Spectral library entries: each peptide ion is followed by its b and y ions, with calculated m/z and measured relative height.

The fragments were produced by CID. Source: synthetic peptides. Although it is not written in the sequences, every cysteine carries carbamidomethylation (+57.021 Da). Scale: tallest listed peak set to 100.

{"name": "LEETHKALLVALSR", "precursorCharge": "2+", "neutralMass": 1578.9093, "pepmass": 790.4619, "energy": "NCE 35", "mz_values": [243.134, 262.151, 372.177, 375.235, 386.258, 405.211, 446.272, 473.224, 485.824, 518.295, 545.341, 554.353, 603.348, 604.877, 610.283, 658.425, 669.399, 703.406, 733.920, 738.378, 771.509, 809.415, 842.546, 922.499, 970.641, 1035.583, 1107.700, 1134.652, 1205.689, 1208.747, 1318.773, 1337.790, 1405.805, 1466.833], "intensity_values": [3, 3, 1, 4, 1, 1, 15, 1, 9, 1, 18, 11, 2, 21, 18, 25, 32, 3, 7, 38, 37, 8, 100, 11, 54, 10, 18, 11, 5, 5, 4, 2, 3, 1], "label": ["b(2)", "y(2)", "b(3)", "y(3)", "y(7)^2", "b(7)^2", "y(4)", "b(4)", "y(9)^2", "b(9)^2", "y(5)", "y(10)^2", "b(11)^2", "y(11)^2", "b(5)", "y(6)", "y(12)^2", "b(13)^2", "y(13)^2", "b(6)", "y(7)", "b(7)", "y(8)", "b(8)", "y(9)", "b(9)", "y(10)", "b(10)", "b(11)", "y(11)", "b(12)", "y(12)", "b(13)", "y(13)"]}

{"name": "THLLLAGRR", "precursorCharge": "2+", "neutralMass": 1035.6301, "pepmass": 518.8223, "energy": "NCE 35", "mz_values": [175.119, 230.143, 233.145, 239.114, 325.205, 331.220, 343.227, 352.198, 388.242, 399.769, 431.767, 459.279, 465.282, 468.299, 572.363, 578.366, 649.403, 685.447, 706.425, 798.531, 862.526, 935.590], "intensity_values": [58, 4, 4, 83, 3, 6, 7, 100, 24, 32, 11, 54, 53, 23, 35, 34, 30, 66, 7, 23, 88, 1], "label": ["y(1)", "y(4)^2", "b(4)^2", "b(2)", "b(6)^2", "y(2)", "y(6)^2", "b(3)", "y(3)", "y(7)^2", "b(8)^2", "y(4)", "b(4)", "y(8)^2", "y(5)", "b(5)", "b(6)", "y(6)", "b(7)", "y(7)", "b(8)", "y(8)"]}

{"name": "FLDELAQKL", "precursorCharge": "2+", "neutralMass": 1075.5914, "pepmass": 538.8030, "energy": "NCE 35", "mz_values": [230.150, 260.197, 261.160, 351.213, 376.187, 388.255, 459.293, 465.269, 473.256, 505.229, 572.377, 618.313, 689.350, 701.419, 816.446, 817.409, 929.530, 945.504], "intensity_values": [1, 18, 27, 1, 12, 11, 32, 4, 42, 12, 12, 21, 15, 13, 100, 71, 5, 18], "label": ["y(4)^2", "y(2)", "b(2)", "y(6)^2", "b(3)", "y(3)", "y(4)", "y(8)^2", "b(8)^2", "b(4)", "y(5)", "b(5)", "b(6)", "y(6)", "y(7)", "b(7)", "y(8)", "b(8)"]}

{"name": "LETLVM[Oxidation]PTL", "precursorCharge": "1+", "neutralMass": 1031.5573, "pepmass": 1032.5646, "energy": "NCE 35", "mz_values": [330.202, 344.182, 457.266, 477.238, 556.334, 576.306, 689.390, 703.370, 790.438, 800.422, 901.470, 919.480], "intensity_values": [8, 3, 3, 48, 15, 9, 4, 100, 18, 3, 15, 1], "label": ["y(3)", "b(3)", "b(4)", "y(4)", "b(5)", "y(5)", "y(6)", "b(6)", "y(7)", "b(7)", "b(8)", "y(8)"]}

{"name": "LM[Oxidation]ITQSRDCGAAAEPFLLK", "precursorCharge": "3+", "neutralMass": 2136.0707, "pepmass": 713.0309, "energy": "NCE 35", "mz_values": [260.197, 261.127, 309.205, 373.281, 374.211, 409.245, 423.729, 475.258, 480.282, 481.242, 508.792, 520.349, 561.258, 588.808, 589.768, 603.317, 617.402, 625.287, 646.321, 660.805, 690.349, 696.324, 724.372, 746.445, 760.845, 767.888, 809.372, 817.482, 831.917, 846.450, 882.441, 882.906, 888.519, 938.983, 939.448, 959.556, 961.477, 995.990, 1012.501, 1016.578, 1121.508, 1176.608, 1178.529, 1249.566, 1291.635, 1320.604, 1391.641, 1520.683], "intensity_values": [1, 6, 1, 1, 3, 1, 1, 2, 1, 1, 1, 1, 2, 2, 2, 2, 10, 10, 2, 12, 9, 11, 3, 7, 6, 15, 2, 15, 8, 3, 41, 41, 15, 100, 100, 7, 3, 3, 4, 4, 1, 1, 1, 1, 1, 1, 1, 1], "label": ["y(2)", "b(2)", "y(5)^2", "y(3)", "b(3)", "y(7)^2", "b(7)^2", "b(4)", "y(9)^2", "b(8)^2", "y(10)^2", "y(4)", "b(9)^2", "y(11)^2", "b(10)^2", "b(5)", "y(5)", "b(11)^2", "y(12)^2", "b(12)^2", "b(6)", "b(13)^2", "y(13)^2", "y(6)", "b(14)^2", "y(14)^2", "b(15)^2", "y(7)", "y(15)^2", "b(7)", "y(16)^2", "b(16)^2", "y(8)", "y(17)^2", "b(17)^2", "y(9)", "b(8)", "b(18)^2", "y(18)^2", "y(10)", "b(9)", "y(11)", "b(10)", "b(11)", "y(12)", "b(12)", "b(13)", "b(14)"]}

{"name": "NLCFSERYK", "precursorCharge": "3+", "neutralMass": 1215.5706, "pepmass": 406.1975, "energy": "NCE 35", "mz_values": [147.113, 228.134, 298.164, 310.176, 341.680, 388.165, 415.214, 454.208, 495.229, 535.233, 535.740, 551.771, 595.320, 622.265, 682.352], "intensity_values": [1, 9, 1, 1, 1, 6, 10, 1, 100, 1, 1, 13, 1, 1, 1], "label": ["y(1)", "b(2)", "y(4)^2", "y(2)", "y(5)^2", "b(3)", "y(6)^2", "b(7)^2", "y(7)^2", "b(4)", "b(8)^2", "y(8)^2", "y(4)", "b(5)", "y(5)"]}

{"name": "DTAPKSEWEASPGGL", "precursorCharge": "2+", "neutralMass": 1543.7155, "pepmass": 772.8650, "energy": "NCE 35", "mz_values": [217.082, 246.145, 288.119, 343.198, 365.174, 385.172, 430.230, 458.214, 501.267, 513.267, 522.735, 558.254, 580.783, 600.299, 629.309, 630.309, 650.296, 664.828, 678.807, 707.318, 715.352, 729.341, 816.389, 915.421, 945.431, 1032.463, 1044.463, 1115.500, 1160.558, 1202.532, 1257.611, 1299.585, 1328.648, 1356.607], "intensity_values": [1, 1, 1, 63, 1, 1, 26, 1, 4, 1, 1, 1, 1, 2, 40, 9, 5, 10, 3, 23, 9, 7, 5, 15, 1, 4, 13, 29, 1, 100, 6, 1, 1, 1], "label": ["b(2)", "y(3)", "b(3)", "y(4)", "b(7)^2", "b(4)", "y(5)", "b(8)^2", "y(6)", "b(5)", "b(9)^2", "b(10)^2", "y(11)^2", "b(6)", "y(12)^2", "y(7)", "b(12)^2", "y(13)^2", "b(13)^2", "b(14)^2", "y(14)^2", "b(7)", "y(8)", "b(8)", "y(9)", "y(10)", "b(9)", "b(10)", "y(11)", "b(11)", "y(12)", "b(12)", "y(13)", "b(13)"]}

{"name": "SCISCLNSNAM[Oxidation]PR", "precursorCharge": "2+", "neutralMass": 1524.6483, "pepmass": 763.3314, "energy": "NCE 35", "mz_values": [248.070, 272.172, 346.163, 361.154, 403.185, 419.207, 448.186, 490.244, 539.742, 583.258, 604.287, 608.217, 639.800, 691.319, 719.815, 721.301, 805.362, 835.344, 918.446, 922.376, 1036.419, 1078.477, 1107.456, 1165.509, 1254.491, 1278.593, 1351.544], "intensity_values": [15, 70, 1, 20, 1, 51, 12, 27, 2, 3, 33, 10, 31, 62, 3, 28, 100, 21, 46, 12, 9, 46, 29, 95, 67, 21, 1], "label": ["b(2)", "y(2)", "y(6)^2", "b(3)", "y(7)^2", "y(3)", "b(4)", "y(4)", "y(9)^2", "y(10)^2", "y(5)", "b(5)", "y(11)^2", "y(6)", "y(12)^2", "b(6)", "y(7)", "b(7)", "y(8)", "b(8)", "b(9)", "y(9)", "b(10)", "y(10)", "b(11)", "y(11)", "b(12)"]}

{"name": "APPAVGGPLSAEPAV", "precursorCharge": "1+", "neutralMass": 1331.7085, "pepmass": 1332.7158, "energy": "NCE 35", "mz_values": [415.219, 436.255, 486.256, 493.277, 550.298, 573.288, 647.351, 686.372, 760.435, 783.425, 840.446, 847.467, 897.468, 918.504, 996.536, 1047.547, 1067.573, 1144.600, 1164.626, 1215.637, 1261.679], "intensity_values": [1, 1, 1, 1, 1, 1, 1, 1, 8, 7, 5, 10, 6, 21, 3, 100, 1, 3, 16, 18, 8], "label": ["y(4)", "b(5)", "y(5)", "b(6)", "b(7)", "y(6)", "b(8)", "y(7)", "b(9)", "y(8)", "y(9)", "b(10)", "y(10)", "b(11)", "y(11)", "b(12)", "y(12)", "b(13)", "y(13)", "b(14)", "y(14)"]}

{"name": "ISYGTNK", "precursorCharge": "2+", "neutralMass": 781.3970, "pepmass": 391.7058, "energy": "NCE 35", "mz_values": [147.113, 201.123, 210.116, 261.156, 291.648, 335.164, 362.203, 364.187, 419.225, 421.208, 522.256, 582.288, 636.299, 669.320], "intensity_values": [3, 37, 1, 1, 7, 2, 4, 3, 16, 1, 2, 100, 1, 37], "label": ["y(1)", "b(2)", "y(4)^2", "y(2)", "y(5)^2", "y(6)^2", "y(3)", "b(3)", "y(4)", "b(4)", "b(5)", "y(5)", "b(6)", "y(6)"]}

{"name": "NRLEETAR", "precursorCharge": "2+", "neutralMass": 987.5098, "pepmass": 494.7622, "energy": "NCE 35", "mz_values": [175.119, 246.156, 257.143, 271.151, 303.148, 347.204, 359.690, 372.188, 384.235, 407.706, 437.741, 476.246, 513.278, 605.289, 642.321, 718.373, 743.368, 814.405, 874.474], "intensity_values": [36, 9, 1, 22, 5, 73, 8, 7, 9, 5, 22, 100, 67, 45, 82, 82, 37, 60, 1], "label": ["y(1)", "y(2)", "b(4)^2", "b(2)", "y(5)^2", "y(3)", "y(6)^2", "b(6)^2", "b(3)", "b(7)^2", "y(7)^2", "y(4)", "b(4)", "y(5)", "b(5)", "y(6)", "b(6)", "b(7)", "y(7)"]}

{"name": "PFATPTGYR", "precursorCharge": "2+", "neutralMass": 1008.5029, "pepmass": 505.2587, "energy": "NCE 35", "mz_values": [175.119, 245.128, 297.156, 316.166, 338.182, 347.680, 395.204, 417.213, 456.732, 496.251, 514.266, 593.304, 615.314, 672.335, 694.352, 765.389, 835.398, 912.457], "intensity_values": [1, 35, 1, 22, 1, 1, 2, 31, 1, 63, 1, 77, 1, 1, 32, 100, 1, 14], "label": ["y(1)", "b(2)", "y(5)^2", "b(3)", "y(2)", "y(6)^2", "y(3)", "b(4)", "y(8)^2", "y(4)", "b(5)", "y(5)", "b(6)", "b(7)", "y(6)", "y(7)", "b(8)", "y(8)"]}